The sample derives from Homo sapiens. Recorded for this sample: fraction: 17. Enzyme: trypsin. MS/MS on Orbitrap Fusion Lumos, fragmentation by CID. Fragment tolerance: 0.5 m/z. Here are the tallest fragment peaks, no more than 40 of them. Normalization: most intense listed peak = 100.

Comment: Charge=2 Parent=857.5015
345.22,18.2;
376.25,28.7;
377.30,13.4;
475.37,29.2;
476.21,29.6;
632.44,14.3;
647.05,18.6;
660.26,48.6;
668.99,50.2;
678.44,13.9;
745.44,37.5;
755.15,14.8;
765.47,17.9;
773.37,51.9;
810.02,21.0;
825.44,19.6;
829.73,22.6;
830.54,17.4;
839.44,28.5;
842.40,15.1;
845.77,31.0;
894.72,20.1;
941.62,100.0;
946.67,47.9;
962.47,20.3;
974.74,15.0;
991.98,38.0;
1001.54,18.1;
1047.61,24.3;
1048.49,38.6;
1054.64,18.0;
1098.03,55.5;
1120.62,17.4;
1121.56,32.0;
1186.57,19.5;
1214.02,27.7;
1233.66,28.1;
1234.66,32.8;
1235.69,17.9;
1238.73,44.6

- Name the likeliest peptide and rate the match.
  (+229.16)-DMPSIPVLNAAK(+229.16) (confidence 99%)

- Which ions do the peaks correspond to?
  [(376.25, "y1"), (632.44, "y4"), (745.44, "y5"), (941.62, "y7"), (1054.64, "y8"), (1238.73, "y10"), (345.22, "b1"), (476.21, "b2"), (660.26, "b4"), (773.37, "b5"), (842.40, "a6")]

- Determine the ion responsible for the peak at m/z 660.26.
  m/z 660.26 corresponds to b4, i.e. the first 4 residues (DMPS), charge 1+.